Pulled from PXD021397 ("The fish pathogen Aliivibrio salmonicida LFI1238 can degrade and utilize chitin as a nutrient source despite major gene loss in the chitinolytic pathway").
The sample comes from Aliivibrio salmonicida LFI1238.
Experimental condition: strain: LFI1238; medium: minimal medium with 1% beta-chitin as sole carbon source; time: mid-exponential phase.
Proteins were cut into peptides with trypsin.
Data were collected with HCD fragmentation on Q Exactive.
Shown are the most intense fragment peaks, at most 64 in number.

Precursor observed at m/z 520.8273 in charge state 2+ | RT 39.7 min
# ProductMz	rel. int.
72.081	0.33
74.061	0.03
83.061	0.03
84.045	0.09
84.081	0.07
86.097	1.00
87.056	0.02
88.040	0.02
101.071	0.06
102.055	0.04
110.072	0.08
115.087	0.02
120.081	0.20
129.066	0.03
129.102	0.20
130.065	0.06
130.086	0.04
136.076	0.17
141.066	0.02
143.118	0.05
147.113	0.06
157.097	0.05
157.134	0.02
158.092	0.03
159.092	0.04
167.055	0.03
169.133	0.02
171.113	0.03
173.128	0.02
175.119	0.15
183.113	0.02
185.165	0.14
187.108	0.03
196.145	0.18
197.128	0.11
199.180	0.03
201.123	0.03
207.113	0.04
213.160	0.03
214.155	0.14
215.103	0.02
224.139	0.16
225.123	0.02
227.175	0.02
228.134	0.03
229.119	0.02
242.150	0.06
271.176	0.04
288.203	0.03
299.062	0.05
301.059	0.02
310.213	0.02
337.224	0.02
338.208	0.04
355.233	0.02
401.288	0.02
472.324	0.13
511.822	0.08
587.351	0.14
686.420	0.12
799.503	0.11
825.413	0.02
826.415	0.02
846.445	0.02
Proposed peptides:
1. QLIVDAIIR, high
PTMs: none
Precursor mass error: +1.0 ppm
Bonds covered: 7 of 8
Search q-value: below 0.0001
Organism: Aliivibrio salmonicida
Observed mass: 1039.640 Da
Order not fixed by the main ion series: Q1-L2
Explained peaks:
mz,ion
72.081,immonium V
84.045,immonium Q-NH3
86.097,immonium L/I
88.040,immonium D
101.071,a1
158.092,y1-NH3
175.119,y1
185.165,internal-IV-CO
187.108,internal-VD-CO
199.180,internal-LI-CO
213.160,internal-IV
214.155,a2
215.103,internal-VD
224.139,b2-H2O
225.123,b2-NH3
227.175,internal-LI
242.150,b2
271.176,y2-NH3
288.203,y2
337.224,b3-H2O
338.208,b3-NH3
355.233,b3
401.288,y3
472.324,y4
511.822,precursor-H2O 2+
587.351,y5
686.420,y6
799.503,y7